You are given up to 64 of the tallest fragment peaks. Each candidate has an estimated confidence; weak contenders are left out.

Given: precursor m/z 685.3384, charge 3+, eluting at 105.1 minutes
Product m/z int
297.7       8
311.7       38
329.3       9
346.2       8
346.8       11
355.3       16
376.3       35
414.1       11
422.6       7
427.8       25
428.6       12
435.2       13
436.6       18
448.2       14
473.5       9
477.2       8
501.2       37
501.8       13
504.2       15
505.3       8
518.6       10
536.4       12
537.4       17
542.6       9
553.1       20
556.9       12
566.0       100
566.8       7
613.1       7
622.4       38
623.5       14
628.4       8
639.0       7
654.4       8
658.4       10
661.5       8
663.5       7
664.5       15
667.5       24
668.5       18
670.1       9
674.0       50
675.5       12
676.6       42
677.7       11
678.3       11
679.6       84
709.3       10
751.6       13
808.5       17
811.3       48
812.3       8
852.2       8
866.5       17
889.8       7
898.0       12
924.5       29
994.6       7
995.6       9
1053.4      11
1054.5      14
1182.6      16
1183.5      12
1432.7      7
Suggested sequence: [TMT6plex]-VVH[Carbamidomethyl]SYEELEENYTR
Posterior probability: 0.90
Formula: C87[13C]4H137N22[15N]O31
Calculated mass: 2052.9955 Da
Intensity explained: 45%
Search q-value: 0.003
Order taken from the database: V2-H3, T13-R14
Peak assignments:
811.3,y6+
924.5,y7+ +L
1053.4,y8+ +E
1182.6,y9+ +E
1432.7,y11+ +SY
329.3,b1+ +[TMT6plex]-V
311.7,b3++ +VH[Carbamidomethyl]
709.3,b4+ +S
355.3,b4++
501.2,b6++ +YE
566.0,b7++ +E
751.6,b10++ +LEE
808.5,b11++ +N
889.8,b12++ +Y
556.9,b7-H2O++
622.4,b8++ or b3+
679.6,precursor-H2O+++
812.3,y6+ M+1
1183.5,y9+ M+1

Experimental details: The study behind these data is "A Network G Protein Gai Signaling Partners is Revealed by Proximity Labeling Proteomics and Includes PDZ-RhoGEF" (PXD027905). Origin (species): Homo sapiens. The digesting enzyme was trypsin. Acquisition: CID on Orbitrap Fusion. Fragment masses are of low resolution, good to about 0.5 m/z.